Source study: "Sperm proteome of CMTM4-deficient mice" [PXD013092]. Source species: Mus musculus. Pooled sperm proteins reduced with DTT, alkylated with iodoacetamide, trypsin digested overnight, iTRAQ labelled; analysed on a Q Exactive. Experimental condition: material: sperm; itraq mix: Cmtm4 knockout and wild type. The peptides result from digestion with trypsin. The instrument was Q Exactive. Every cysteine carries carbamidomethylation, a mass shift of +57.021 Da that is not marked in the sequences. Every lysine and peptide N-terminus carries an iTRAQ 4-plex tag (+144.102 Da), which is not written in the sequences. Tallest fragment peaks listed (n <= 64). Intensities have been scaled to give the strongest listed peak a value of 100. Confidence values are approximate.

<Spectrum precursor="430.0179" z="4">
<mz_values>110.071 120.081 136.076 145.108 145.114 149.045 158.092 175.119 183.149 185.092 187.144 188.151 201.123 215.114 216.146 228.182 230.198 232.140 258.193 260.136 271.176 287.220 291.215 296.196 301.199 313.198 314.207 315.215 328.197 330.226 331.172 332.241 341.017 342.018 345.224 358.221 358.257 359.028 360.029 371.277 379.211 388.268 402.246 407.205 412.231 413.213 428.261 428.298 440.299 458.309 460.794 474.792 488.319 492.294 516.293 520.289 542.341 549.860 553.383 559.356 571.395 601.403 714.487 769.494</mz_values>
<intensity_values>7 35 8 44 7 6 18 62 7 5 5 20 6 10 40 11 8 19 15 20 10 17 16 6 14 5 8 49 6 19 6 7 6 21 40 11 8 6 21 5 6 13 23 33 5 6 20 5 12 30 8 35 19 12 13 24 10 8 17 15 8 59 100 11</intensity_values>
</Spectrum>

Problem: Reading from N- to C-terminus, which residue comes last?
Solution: R, that is, arginine.

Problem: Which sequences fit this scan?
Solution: DFIVGKPLTILGR
Confidence: probable

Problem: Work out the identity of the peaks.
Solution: 175.119 y1 | 232.140 y2 | 345.224 y3 | 458.309 y4 | 559.356 y5 | 769.494 y7 | 549.860 y9++ | 260.136 b1 | 407.205 b2 | 520.289 b3 | 474.792 b6++ | 158.092 y1-NH3 | 215.114 y2-NH3 | 328.197 y3-NH3 | 440.299 y4-H2O | 271.176 y5-H2O++ | 379.211 a2 | 492.294 a3 | 120.081 F immonium | 145.108 cleaved tag

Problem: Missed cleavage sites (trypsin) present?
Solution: No.

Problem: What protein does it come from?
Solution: EF-hand domain-containing protein 1 (Efhc1, Q9D9T8), residues 328 to 340.

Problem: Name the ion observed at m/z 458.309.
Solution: You are looking at y4 at m/z 458.309, which corresponds to the last 4 residues (ILGR), charge 1+.